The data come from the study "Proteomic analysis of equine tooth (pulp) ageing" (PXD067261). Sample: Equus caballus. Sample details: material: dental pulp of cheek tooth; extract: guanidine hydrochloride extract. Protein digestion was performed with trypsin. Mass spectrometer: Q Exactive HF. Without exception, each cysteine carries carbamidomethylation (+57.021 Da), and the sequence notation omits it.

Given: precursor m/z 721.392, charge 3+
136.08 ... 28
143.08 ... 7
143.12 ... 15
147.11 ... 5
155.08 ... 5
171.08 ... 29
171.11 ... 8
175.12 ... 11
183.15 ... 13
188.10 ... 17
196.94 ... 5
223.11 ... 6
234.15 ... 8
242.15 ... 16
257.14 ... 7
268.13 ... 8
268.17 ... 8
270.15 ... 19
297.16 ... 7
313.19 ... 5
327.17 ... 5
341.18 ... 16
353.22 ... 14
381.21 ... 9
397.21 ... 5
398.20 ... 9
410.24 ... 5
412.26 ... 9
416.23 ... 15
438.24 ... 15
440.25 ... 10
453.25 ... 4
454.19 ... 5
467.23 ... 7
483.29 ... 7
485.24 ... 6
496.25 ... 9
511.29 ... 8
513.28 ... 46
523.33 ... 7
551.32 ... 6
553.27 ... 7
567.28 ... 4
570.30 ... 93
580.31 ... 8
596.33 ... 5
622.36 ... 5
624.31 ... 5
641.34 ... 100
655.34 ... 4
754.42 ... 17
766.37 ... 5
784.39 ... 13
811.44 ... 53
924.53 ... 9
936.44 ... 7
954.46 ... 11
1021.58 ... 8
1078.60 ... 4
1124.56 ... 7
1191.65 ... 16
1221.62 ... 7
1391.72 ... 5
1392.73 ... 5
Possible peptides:
1) ALVQNDTLLQVKGTGAN(+0.98)GSFK (confidence 45%)
Peak labels: 147.11: y1 | 381.21: y3 | 438.24: y4 | 553.27: y5 | 624.31: y6 | 412.26: b4 | 641.34: b6 | 268.13: y5-H2O 2+ | 1078.60: b10-H2O